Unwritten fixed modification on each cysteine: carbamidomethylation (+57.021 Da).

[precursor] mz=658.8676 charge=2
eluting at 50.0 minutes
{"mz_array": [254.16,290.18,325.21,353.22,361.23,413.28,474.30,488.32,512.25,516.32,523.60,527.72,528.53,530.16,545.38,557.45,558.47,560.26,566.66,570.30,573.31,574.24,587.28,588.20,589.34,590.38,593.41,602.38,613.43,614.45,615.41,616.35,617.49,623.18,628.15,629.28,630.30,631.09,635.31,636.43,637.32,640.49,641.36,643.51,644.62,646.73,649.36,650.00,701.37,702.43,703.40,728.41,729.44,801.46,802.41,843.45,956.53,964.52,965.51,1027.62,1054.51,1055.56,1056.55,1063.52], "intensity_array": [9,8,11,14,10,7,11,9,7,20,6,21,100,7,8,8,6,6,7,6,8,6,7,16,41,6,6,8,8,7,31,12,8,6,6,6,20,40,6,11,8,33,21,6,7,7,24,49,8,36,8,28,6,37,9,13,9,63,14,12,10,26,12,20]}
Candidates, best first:
1. GPVVYVLDLADR (confidence 0.99)
Modified residues: none
Formula: C60H97N15O18
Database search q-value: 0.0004
Cleavage: one end was not made by the enzyme
Marked peaks:
290.18 → y2
361.23 → y3
474.30 → y4
589.34 → y5
702.43 → y6
801.46 → y7
964.52 → y8
1063.52 → y9
630.30 → y11^2
254.16 → b3
353.22 → b4
516.32 → b5
615.41 → b6
728.41 → b7
843.45 → b8
956.53 → b9
1027.62 → b10
325.21 → a4
488.32 → a5
587.28 → a6
650.00 → precursor-18^2
590.38 → y5 isotope
616.35 → b6 isotope
703.40 → y6 isotope
729.44 → b7 isotope
802.41 → y7 isotope
965.51 → y8 isotope

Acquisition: Conditions of this sample: run type: standard; material: synthetic tryptic peptide pool. Fragmentation by CID; spectra measured on Orbitrap Fusion ETD. Low-resolution MS/MS; allow 0.5 m/z on fragment masses. The sample consists of synthetic peptides.